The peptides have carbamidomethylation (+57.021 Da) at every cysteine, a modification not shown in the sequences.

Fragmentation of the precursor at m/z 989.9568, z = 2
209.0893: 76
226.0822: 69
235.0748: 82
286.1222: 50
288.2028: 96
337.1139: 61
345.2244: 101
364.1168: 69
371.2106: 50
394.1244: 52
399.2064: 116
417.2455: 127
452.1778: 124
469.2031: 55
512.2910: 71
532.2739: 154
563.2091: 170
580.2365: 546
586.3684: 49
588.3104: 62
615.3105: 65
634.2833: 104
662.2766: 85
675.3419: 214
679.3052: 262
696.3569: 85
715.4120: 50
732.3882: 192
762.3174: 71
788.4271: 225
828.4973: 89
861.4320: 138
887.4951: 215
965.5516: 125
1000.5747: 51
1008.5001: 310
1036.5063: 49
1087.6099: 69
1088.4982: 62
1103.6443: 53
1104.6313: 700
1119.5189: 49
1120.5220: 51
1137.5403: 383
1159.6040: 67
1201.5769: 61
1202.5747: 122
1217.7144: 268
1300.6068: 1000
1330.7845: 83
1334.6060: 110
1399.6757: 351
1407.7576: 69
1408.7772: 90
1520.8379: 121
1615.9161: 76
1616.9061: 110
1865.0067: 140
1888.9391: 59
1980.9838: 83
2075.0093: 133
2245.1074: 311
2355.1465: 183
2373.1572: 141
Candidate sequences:
1. [-17.0265]-QPENQVYEFESLDELR	99%
Calculated mass: 1977.8956 Da | Error: +1.7 ppm | Backbone bonds with an ion: 11 of 15 | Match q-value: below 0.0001 | Residues the ladder does not order: Q1-P2, E3-N4, S11-L12, L15-R16
Matched peaks:
209.0893: 76 b2
226.0822: 69 unassigned
235.0748: 82 unassigned
286.1222: 50 unassigned
288.2028: 96 y2
337.1139: 61 unassigned
345.2244: 101 unassigned
364.1168: 69 unassigned
371.2106: 50 unassigned
394.1244: 52 unassigned
399.2064: 116 unassigned
417.2455: 127 y3
452.1778: 124 b4
469.2031: 55 int(PENQ)
512.2910: 71 unassigned
532.2739: 154 y4
563.2091: 170 b5-NH3
580.2365: 546 b5
586.3684: 49 unassigned
588.3104: 62 unassigned
615.3105: 65 unassigned
634.2833: 104 unassigned
662.2766: 85 b6-NH3
675.3419: 214 unassigned
679.3052: 262 b6
696.3569: 85 unassigned
715.4120: 50 unassigned
732.3882: 192 y6
762.3174: 71 unassigned
788.4271: 225 unassigned
828.4973: 89 unassigned
861.4320: 138 y7
887.4951: 215 unassigned
965.5516: 125 unassigned
1000.5747: 51 unassigned
1008.5001: 310 y8
1036.5063: 49 unassigned
1087.6099: 69 unassigned
1088.4982: 62 unassigned
1103.6443: 53 unassigned
1104.6313: 700 unassigned
1119.5189: 49 unassigned
1120.5220: 51 y9-NH3
1137.5403: 383 y9
1159.6040: 67 unassigned
1201.5769: 61 unassigned
1202.5747: 122 unassigned
1217.7144: 268 unassigned
1300.6068: 1000 y10
1330.7845: 83 unassigned
1334.6060: 110 unassigned
1399.6757: 351 y11
1407.7576: 69 unassigned
1408.7772: 90 unassigned
1520.8379: 121 unassigned
1615.9161: 76 unassigned
1616.9061: 110 unassigned
1865.0067: 140 unassigned
1888.9391: 59 unassigned
1980.9838: 83 unassigned
2075.0093: 133 unassigned
2245.1074: 311 unassigned
2355.1465: 183 unassigned
2373.1572: 141 unassigned
Further peaks fit a co-eluting peptide: QAEAEGQEFISGTVIAEELHLEAIQVR (3+), giving 586.3684 (y5); 715.4120 (y6); 828.4973 (y7); 965.5516 (y8); 1407.7576 (y12); 1520.8379 (y13); 1865.0067 (y17)

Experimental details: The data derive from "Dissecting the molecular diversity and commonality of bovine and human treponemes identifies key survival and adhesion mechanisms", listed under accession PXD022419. Recorded for this sample: organism: Treponema phagedenis; material: cell pellet. The protease here was trypsin. The data come from Q Exactive.